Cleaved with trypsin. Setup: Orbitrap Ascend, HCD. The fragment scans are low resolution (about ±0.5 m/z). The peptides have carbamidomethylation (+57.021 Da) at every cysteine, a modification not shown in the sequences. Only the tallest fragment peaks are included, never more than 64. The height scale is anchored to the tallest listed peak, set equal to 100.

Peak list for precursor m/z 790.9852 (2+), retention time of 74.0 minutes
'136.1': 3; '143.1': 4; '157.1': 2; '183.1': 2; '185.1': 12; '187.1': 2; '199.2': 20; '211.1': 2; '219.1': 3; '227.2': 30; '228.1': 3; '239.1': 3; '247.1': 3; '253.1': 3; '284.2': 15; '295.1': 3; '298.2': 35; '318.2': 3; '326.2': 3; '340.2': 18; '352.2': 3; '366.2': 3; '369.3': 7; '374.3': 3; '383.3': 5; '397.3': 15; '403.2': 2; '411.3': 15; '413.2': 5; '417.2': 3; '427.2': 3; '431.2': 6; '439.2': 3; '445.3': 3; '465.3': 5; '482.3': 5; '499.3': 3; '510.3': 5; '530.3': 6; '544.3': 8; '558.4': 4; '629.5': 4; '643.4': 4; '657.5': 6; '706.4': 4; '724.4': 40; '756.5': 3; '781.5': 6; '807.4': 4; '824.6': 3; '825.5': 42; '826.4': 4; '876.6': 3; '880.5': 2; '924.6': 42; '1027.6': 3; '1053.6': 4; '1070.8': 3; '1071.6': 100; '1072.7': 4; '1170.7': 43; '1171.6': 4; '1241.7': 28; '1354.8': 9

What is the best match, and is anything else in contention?
LLLAVFVTPLTDLR[Label:13C(6)15N(4)] - 99%

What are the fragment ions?
185.1 → y1 +R[Label:13C(6)15N(4)]
298.2 → y2 +L
724.4 → y6
825.5 → y7 +T
924.6 → y8 +V
1071.6 → y9 +F
1170.7 → y10 +V
1241.7 → y11 +A
1354.8 → y12 +L
227.2 → b2 +LL
340.2 → b3 +L
411.3 → b4 +A
510.3 → b5 +V
657.5 → b6 +F
756.5 → b7 +V
706.4 → y6-H2O
807.4 → y7-H2O
1053.6 → y9-H2O
199.2 → a2
383.3 → a4
482.3 → a5
629.5 → a6
826.4 → y7 isotope
1072.7 → y9 isotope
1171.6 → y10 isotope

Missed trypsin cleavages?
Zero.